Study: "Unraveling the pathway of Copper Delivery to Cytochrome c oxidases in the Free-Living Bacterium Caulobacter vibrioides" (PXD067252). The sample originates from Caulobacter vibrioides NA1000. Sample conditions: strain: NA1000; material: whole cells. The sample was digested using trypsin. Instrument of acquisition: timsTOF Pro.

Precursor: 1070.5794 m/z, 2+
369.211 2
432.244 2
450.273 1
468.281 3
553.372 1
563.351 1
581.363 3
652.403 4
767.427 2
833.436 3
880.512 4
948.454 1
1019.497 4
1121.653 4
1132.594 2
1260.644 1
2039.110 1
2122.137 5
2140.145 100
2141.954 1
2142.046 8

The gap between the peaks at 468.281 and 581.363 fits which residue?
Between the peaks lies a gap of 113.082, matching leucine or isoleucine (L/I), for which the residue mass is 113.084.

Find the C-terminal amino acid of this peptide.
Lysine, K.

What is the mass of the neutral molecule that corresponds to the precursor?
Result 2139.144 Da; calc: (m/z − 1.00728) × 2.

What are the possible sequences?
TPGLVLADIQLADGSSGIDAVK
Certainty: 99%

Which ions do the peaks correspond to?
369.211 (b4) | 432.244 (y4) | 450.273 (b5-H2O) | 468.281 (b5) | 553.372 (a6) | 563.351 (b6-H2O) | 581.363 (b6) | 652.403 (b7) | 767.427 (b8) | 833.436 (y9) | 880.512 (b9) | 948.454 (y10) | 1019.497 (y11) | 1121.653 (b11) | 1132.594 (y12) | 1260.644 (y13) | 2039.110 (y21) | 2140.145 (prec)

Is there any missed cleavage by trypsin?
No.